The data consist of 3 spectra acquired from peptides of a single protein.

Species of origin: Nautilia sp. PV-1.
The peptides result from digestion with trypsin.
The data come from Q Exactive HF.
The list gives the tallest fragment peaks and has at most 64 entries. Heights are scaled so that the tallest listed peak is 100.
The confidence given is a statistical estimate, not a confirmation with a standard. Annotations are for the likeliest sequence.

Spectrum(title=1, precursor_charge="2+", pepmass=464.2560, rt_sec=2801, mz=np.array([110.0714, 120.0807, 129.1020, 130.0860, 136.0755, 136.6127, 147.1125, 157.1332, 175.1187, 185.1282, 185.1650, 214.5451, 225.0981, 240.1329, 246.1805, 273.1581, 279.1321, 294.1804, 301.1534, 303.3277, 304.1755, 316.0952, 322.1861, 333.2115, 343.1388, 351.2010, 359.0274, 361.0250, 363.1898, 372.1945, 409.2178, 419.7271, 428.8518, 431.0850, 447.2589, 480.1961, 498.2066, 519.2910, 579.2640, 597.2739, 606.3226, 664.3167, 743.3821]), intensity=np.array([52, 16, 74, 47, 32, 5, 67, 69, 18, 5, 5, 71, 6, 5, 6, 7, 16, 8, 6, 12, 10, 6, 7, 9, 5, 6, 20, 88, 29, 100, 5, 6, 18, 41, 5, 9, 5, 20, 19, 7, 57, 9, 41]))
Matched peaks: 372.1945: y6^2, 129.1020: y1-H2O, 157.1332: a2, 147.1125: y1, 606.3226: y5, 110.0714: immonium H, 130.0860: y1-NH3, 743.3821: y6, 363.1898: y6-H2O^2, 519.2910: y4, 304.1755: b3-H2O, 333.2115: y3, 664.3167: b6-H2O, 322.1861: b3, 225.0981: internal HS, 246.1805: y2, 419.7271: y7-H2O^2, 409.2178: b4, 185.1282: b2, 498.2066: internal HSWS
Assignment: AIHSWSVK
Match confidence: 99%

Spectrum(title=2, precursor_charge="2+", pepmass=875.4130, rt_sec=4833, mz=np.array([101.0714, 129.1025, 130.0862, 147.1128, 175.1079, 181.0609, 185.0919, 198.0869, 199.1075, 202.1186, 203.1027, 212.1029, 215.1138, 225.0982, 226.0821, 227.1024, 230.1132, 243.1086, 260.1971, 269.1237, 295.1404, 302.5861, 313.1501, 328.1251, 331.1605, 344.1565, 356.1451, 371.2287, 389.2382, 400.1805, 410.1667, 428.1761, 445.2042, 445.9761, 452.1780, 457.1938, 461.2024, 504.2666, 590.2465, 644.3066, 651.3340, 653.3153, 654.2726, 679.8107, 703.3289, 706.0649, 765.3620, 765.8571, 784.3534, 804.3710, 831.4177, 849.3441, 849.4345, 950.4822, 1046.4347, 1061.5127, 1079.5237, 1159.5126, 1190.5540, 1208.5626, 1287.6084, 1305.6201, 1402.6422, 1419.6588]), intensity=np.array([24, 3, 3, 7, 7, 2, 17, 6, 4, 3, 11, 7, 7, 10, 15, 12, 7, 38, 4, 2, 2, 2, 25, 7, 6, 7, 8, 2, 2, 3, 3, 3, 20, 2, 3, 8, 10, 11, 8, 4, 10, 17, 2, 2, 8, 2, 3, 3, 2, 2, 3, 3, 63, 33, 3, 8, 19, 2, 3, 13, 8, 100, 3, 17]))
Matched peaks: 1305.6201: y11, 849.4345: y7, 243.1086: internal QN, 950.4822: y8, 313.1501: b3-H2O, 101.0714: immonium Q, 445.2042: b4, 1079.5237: y9, 185.0919: b2-H2O, 653.3153: y11^2, 1419.6588: y12, 1208.5626: y10, 227.1024: internal PE, 504.2666: y4, 203.1027: b2, 461.2024: internal PTFD, 651.3340: y5, 1061.5127: y9-H2O, 356.1451: internal PEE, 703.3289: internal PTFDEI, 457.1938: internal PEET, 590.2465: internal PTFDE, 1287.6084: y11-H2O, 215.1138: internal QN-CO, 147.1128: y1, 212.1029: internal NP, 230.1132: internal TQ, 175.1079: a2, 344.1565: internal TQN, 331.1605: b3, 644.3066: y11-H2O^2, 260.1971: y2, 199.1075: internal TP, 765.8571: y13-NH3^2, 1190.5540: y10-H2O, 129.1025: y1-H2O, 202.1186: internal TQ-CO, 428.1761: b4-NH3, 765.3620: y13-H2O^2, 130.0862: y1-NH3, 831.4177: y7-H2O, 1402.6422: y12-NH3, 371.2287: y3-H2O, 389.2382: y3, 654.2726: b6-NH3
Assignment: TTQNPEETPTFDEIK
Match confidence: 99%

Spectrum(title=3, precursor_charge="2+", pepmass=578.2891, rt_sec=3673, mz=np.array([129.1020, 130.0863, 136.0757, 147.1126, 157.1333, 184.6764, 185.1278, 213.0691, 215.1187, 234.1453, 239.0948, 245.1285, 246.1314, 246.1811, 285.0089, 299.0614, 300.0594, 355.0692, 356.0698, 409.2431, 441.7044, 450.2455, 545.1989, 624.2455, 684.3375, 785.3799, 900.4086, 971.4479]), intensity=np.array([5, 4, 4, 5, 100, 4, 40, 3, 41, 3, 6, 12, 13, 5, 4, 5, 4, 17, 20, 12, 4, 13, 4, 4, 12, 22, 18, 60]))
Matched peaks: 157.1333: a2, 971.4479: y9, 185.1278: b2, 785.3799: y7, 900.4086: y8, 684.3375: y6, 409.2431: y3, 147.1126: y1, 129.1020: y1-H2O, 246.1811: y2, 130.0863: y1-NH3, 136.0757: immonium Y, 441.7044: y8-H2O^2
Assignment: AIADTGSMYVK
Match confidence: 99%

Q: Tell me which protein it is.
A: DUF505 domain-containing protein (NAMH_1115, B9LA53, Nautilia profundicola).

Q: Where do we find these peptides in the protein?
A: TTQNPEETPTFDEIK (290-304), AIHSWSVK (400-407), AIADTGSMYVK (545-555).

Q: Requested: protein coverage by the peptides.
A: The covered part amounts to 34 of 614 residues (6%).